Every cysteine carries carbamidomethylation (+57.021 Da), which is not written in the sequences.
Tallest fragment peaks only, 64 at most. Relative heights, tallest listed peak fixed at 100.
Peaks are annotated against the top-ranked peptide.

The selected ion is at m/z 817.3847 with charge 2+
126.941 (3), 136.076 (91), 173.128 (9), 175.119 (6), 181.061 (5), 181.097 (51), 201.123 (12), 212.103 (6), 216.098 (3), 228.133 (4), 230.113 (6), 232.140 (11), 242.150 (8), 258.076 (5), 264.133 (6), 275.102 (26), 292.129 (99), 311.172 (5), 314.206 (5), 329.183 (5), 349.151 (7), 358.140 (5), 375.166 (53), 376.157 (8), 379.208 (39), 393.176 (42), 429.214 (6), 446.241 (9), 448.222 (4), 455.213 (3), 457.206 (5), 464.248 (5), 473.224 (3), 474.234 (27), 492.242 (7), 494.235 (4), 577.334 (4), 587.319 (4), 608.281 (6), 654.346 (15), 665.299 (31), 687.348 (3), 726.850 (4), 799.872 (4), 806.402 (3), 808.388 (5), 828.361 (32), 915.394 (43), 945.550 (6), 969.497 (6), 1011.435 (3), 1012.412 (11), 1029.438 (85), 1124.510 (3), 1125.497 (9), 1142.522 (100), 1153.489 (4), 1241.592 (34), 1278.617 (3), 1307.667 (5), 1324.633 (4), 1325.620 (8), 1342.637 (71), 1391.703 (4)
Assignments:
175.12: y1 +R
232.14: y2 +G
379.21: y3 +F
494.24: y4 +D
608.28: y5 +N
665.30: y6 +G
828.36: y7 +Y
915.39: y8 +S
1029.44: y9 +N
1142.52: y10 +L
1241.59: y11 +V
1342.64: y12 +T
292.13: b2 +YQ
393.18: b3 +T
492.24: b4 +V
806.40: b7 +LNS
1011.44: y9-H2O
1012.41: y9-NH3
1124.51: y10-H2O
1125.50: y10-NH3
1324.63: y12-H2O
1325.62: y12-NH3
726.85: y13-H2O++
275.10: b2-NH3
375.17: b3-H2O
474.23: b4-H2O
587.32: b5-H2O
264.13: a2
464.25: a4
173.13: int(TV-CO)
201.12: int(TV)
212.10: int(QT-H2O)
228.13: int(LN)
230.11: int(QT)
311.17: int(QTV-H2O)
314.21: int(TVL)
329.18: int(QTV)
136.08: imm Y
Proposed sequence: YQTVLNSYGNDFGR 99%
Modifications: none
Precursor mass error: +1.0 ppm
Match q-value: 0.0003
Observed mass: 1632.755 Da
Order taken from the database: Y1-Q2

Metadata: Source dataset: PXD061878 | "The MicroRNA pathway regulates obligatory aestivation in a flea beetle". The sample analysed here came from Psylliodes chrysocephalus. Sample conditions: material: whole body, adult females (pool of 4). The digesting enzyme was trypsin. Data were collected with HCD fragmentation on Q Exactive.